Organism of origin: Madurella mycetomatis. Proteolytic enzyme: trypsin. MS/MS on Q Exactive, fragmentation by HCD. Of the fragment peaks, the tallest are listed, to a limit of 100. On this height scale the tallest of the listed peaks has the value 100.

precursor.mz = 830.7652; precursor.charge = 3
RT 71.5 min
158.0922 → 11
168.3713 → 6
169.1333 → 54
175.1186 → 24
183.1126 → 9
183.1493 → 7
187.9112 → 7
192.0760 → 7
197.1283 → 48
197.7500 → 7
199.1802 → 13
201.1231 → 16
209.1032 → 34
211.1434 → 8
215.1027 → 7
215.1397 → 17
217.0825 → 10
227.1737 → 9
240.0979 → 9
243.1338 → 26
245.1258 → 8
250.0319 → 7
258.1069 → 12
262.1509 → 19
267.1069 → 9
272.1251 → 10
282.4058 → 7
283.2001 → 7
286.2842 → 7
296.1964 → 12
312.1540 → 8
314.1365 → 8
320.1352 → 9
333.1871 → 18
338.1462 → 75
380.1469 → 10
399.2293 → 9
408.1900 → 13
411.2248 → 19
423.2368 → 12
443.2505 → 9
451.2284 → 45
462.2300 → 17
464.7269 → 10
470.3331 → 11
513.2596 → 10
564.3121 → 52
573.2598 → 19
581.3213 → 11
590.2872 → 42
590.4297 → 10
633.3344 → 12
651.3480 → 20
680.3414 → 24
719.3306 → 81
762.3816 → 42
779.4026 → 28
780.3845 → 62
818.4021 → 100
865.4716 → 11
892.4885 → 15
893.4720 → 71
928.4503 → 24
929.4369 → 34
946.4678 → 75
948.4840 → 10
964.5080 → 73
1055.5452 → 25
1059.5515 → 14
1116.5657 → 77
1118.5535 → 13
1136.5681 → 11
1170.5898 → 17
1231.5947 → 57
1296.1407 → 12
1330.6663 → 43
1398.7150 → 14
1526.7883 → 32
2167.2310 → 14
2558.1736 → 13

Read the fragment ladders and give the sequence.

Precursor (3+) at m/z 830.7652: neutral mass 2489.274 Da.

y series, C-terminal end first, starting from the mass of water plus a proton (19.018):
y1 175.1186: +156.1008 = R
y2 262.1509: +87.0323 = S
y3 333.1871: +71.0362 = A
y4 462.2300: +129.0429 = E
y5 590.2872: +128.0572 = Q
y6 719.3306: +129.0434 = E
y7 818.4021: +99.0715 = V
y8 946.4678: +128.0657 = Q
y9 1059.5515: +113.0837 = L/I
y10 1116.5657: +57.0142 = G
y11 1231.5947: +115.0290 = D
y12 1330.6663: +99.0716 = V
y14 1526.7883: +196.1220 = possibly P + V
Step from the last y ion to MH+: 963.49 = residues left unassigned

b ions in order from the N-terminus, measured from a proton (1.007):
b2 209.1032: +208.0959 = possibly A + H
b3 338.1462: +129.0430 = E
b4 451.2284: +113.0822 = L/I
b5 564.3121: +113.0837 = L/I
b6 651.3480: +87.0359 = S
b7 780.3845: +129.0365 = E
b8 893.4720: +113.0875 = L/I
b9 964.5080: +71.0360 = A

These steps get as far as {208.0959}ELLSELA{196.1220}VDGLQVEQEASR, leaving the gaps open. Read L as L or I.

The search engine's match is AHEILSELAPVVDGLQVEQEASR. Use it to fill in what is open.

208.0959: AH, 208.096 by calculation
196.1220: PV, 196.121 by calculation
Calculated mass 2489.276 Da; observed 2489.274 Da.

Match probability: 99%
Peaks accounted for:
158.0922: y1-NH3
169.1333: int. PV-CO
175.1186: y1
183.1126: int. LS-H2O
197.1283: int. PV
199.1802: int. IL-CO
201.1231: int. LS
209.1032: b2
215.1027: int. VD
215.1397: int. EI-CO
217.0825: int. SE
227.1737: int. IL
240.0979: int. EQ-H2O
243.1338: int. EI
245.1258: y2-NH3
258.1069: int. EQ
262.1509: y2
267.1069: int. HE
272.1251: int. VDG
296.1964: int. PVV
320.1352: b3-H2O
333.1871: y3
338.1462: b3
411.2248: int. ELAP
423.2368: a4
443.2505: int. EILS
451.2284: b4
462.2300: y4
464.7269: y8-H2O++
564.3121: b5
573.2598: y5-NH3
590.2872: y5
633.3344: b6-H2O
651.3480: b6
719.3306: y6
762.3816: b7-H2O
780.3845: b7
818.4021: y7
865.4716: a8
893.4720: b8
928.4503: y8-H2O
929.4369: y8-NH3
946.4678: y8
964.5080: b9
1059.5515: y9
1116.5657: y10
1231.5947: y11
1330.6663: y12
1526.7883: y14